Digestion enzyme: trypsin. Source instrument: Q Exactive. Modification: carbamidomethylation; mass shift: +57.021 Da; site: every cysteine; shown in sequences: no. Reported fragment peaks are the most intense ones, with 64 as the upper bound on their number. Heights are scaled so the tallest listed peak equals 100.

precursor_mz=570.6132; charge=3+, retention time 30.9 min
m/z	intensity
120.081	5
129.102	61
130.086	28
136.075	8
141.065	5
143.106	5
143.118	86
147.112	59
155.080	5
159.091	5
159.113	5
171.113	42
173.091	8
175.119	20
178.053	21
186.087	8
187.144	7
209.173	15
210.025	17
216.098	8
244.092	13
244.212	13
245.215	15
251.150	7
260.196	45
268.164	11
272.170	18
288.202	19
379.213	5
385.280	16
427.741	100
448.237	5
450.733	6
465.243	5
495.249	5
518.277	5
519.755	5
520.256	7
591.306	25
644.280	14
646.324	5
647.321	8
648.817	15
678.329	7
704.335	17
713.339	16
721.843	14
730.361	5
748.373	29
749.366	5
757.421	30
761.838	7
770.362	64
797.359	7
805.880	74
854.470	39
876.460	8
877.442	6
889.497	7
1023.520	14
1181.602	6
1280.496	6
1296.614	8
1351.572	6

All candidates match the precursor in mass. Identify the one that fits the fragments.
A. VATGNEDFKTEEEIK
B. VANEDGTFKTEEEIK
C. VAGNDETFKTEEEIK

Answer: B

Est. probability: 99%
Peak labels: 120.081: immonium F | 129.102: y1-H2O | 130.086: y1-NH3 | 143.118: a2 | 147.112: y1 | 171.113: b2 | 186.087: internal AN | 216.098: internal NE-CO | 244.092: internal NE | 260.196: y2 | 518.277: y4 | 591.306: y10²⁺ | 647.321: y5 | 648.817: y11²⁺ | 704.335: y12-H2O²⁺ | 713.339: y12²⁺ | 730.361: y6-H2O | 748.373: y6 | 761.838: y13-NH3²⁺ | 770.362: y13²⁺ | 797.359: y14-NH3²⁺ | 805.880: y14²⁺ | 876.460: y7 | 1023.520: y8 | 1181.602: y10 | 1296.614: y11